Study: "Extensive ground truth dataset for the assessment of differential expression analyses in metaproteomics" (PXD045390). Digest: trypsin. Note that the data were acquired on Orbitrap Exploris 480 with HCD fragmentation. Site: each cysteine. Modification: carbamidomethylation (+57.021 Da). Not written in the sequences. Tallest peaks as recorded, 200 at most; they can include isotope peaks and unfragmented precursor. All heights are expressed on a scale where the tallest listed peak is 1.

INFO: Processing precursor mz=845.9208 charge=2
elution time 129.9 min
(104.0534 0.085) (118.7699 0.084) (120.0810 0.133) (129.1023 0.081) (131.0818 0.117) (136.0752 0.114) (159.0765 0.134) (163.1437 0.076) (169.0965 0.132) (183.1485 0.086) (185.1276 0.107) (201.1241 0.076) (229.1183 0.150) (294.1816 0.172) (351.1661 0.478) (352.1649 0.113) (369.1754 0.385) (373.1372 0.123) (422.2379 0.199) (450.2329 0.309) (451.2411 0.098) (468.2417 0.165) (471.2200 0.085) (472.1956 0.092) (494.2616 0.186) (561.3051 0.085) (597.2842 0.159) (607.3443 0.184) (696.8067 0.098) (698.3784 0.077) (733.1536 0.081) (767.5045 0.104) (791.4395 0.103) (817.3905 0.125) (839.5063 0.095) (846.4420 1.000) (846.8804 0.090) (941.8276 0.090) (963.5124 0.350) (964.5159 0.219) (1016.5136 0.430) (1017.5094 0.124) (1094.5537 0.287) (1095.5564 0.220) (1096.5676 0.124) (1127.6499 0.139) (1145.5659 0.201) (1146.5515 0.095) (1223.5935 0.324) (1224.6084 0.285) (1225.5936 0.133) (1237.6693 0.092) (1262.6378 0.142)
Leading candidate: [-17.0265]-QVGTVEMGDAILAEFK (0.90)
Mods: cyclisation to pyroglutamate on the N-terminus
Molecular formula: C75H119N17O25S
Calculated mass: 1689.8284 Da
Precursor mass error: -0.8 ppm
Intensity explained: 48%
Bonds covered: 7 of 15
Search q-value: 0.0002
Measured neutral mass: 1689.827 Da
Residues whose order the peaks leave open: Q1-T4, G8-I11, A13-E14, F15-K16
Identified fragments: y2+ at 294.1816 | y4+ at 494.2616 | y5+ at 607.3443 | y9+ at 963.5124 | y10+ at 1094.5537 | y11+ at 1223.5935 | b4+ at 369.1754 | b5+ at 468.2417 | b6+ at 597.2842 | y1-H2O+ at 129.1023 | b4-H2O+ at 351.1661 | b5-H2O+ at 450.2329 | internal GT-CO at 131.0818 | internal GT at 159.0765 | internal AI at 185.1276 | internal TV at 201.1241 | internal VE at 229.1183 | immonium M at 104.0534 | immonium F at 120.0810 | y9+ isotope at 964.5159 | y10+ isotope at 1095.5564 | y10+ 2nd isotope at 1096.5676